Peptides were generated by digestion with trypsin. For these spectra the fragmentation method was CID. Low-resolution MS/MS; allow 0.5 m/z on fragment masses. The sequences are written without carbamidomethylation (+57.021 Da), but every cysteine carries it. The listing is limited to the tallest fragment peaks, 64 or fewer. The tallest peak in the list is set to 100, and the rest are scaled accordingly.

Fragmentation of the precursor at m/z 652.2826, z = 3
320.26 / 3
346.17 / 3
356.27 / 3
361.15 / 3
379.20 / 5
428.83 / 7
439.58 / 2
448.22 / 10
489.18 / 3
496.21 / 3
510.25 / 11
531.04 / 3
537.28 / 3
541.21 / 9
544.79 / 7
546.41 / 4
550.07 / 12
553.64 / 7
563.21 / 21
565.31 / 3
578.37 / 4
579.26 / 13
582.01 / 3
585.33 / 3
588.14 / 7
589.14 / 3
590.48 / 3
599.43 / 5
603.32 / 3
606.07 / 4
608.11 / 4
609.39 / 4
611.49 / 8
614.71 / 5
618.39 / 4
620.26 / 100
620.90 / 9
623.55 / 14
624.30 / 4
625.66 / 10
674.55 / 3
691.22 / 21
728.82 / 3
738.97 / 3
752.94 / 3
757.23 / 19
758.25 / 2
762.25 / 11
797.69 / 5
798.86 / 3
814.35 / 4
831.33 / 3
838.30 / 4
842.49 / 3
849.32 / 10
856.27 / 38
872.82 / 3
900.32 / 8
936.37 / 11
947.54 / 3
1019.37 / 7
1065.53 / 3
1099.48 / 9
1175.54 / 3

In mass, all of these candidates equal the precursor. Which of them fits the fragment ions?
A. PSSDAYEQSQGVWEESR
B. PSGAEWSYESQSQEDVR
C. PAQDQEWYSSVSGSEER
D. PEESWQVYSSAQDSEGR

Answer: D (PEESWQVYSSAQDSEGR). The matched b and y ions number 4 for A, 2 for B, 0 for C and 15 for D.

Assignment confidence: 99%
Peak identities:
* 361.15 = y3+
* 448.22 = y4+
* 563.21 = y5+
* 691.22 = y6+
* 762.25 = y7+
* 849.32 = y8+
* 936.37 = y9+
* 1099.48 = y10+
* 550.07 = y10++
* 757.23 = b6+
* 856.27 = b7+
* 1019.37 = b8+
* 510.25 = b8++
* 553.64 = b9++
* 831.33 = y8-H2O+
* 541.21 = y10-H2O++
* 838.30 = b7-H2O+
* 758.25 = b6+ 13C